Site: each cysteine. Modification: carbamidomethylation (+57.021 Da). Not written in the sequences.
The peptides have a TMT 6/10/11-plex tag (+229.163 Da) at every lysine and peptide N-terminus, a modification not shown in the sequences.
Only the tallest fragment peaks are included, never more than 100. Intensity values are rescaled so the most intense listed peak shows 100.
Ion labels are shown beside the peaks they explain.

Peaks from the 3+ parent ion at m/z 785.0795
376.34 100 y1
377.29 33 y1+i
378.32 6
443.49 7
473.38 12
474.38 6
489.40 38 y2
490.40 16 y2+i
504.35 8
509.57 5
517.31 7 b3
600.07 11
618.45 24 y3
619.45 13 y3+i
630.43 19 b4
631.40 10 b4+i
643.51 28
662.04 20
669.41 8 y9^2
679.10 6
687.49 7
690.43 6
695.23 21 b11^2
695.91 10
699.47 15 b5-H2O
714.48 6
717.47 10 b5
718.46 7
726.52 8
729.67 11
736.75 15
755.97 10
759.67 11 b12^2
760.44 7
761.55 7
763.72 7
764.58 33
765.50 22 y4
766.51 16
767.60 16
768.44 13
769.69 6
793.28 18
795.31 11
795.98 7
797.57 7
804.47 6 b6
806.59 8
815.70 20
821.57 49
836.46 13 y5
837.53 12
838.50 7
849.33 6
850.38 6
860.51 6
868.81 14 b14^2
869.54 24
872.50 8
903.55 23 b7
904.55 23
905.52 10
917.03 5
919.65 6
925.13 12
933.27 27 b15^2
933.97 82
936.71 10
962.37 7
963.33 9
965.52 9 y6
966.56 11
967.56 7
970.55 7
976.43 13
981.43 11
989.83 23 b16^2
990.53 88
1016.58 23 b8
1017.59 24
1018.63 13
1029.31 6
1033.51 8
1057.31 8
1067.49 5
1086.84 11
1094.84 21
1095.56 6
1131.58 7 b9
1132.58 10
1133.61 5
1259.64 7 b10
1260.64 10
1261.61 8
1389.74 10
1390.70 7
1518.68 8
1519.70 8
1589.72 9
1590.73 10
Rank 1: SEALSSVLDQEEAM(+15.99)EIK (0.99)
Mods: oxidation on M14
Elemental formula: C94[13C]8H171N21[15N]2O37S
Calculated monoisotopic mass: 2352.2136 Da
Precursor error: +1.3 ppm
Explained intensity: 34%
Bonds covered: 14 of 16
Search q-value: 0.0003
From protein: TP53-binding protein 1 (TP53BP1, Q12888)
Location: 635-651
Neutral mass: 2352.217 Da

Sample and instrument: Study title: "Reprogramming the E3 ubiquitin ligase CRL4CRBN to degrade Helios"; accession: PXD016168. The sample comes from Homo sapiens. Sample details: run type: fraction series; strain: Jurkat; material: cells; health: T-cell acute lymphoblastic leukemia cell line; time: 4 hours; tmt channels: vehicle (DMSO) x3, ALV1 1 µM, ALV2 1 µM; fraction: 5. Protease used: trypsin. Fragmentation was carried out by CID, with Orbitrap Fusion Lumos as the instrument. Fragment m/z values are accurate only to about 0.5.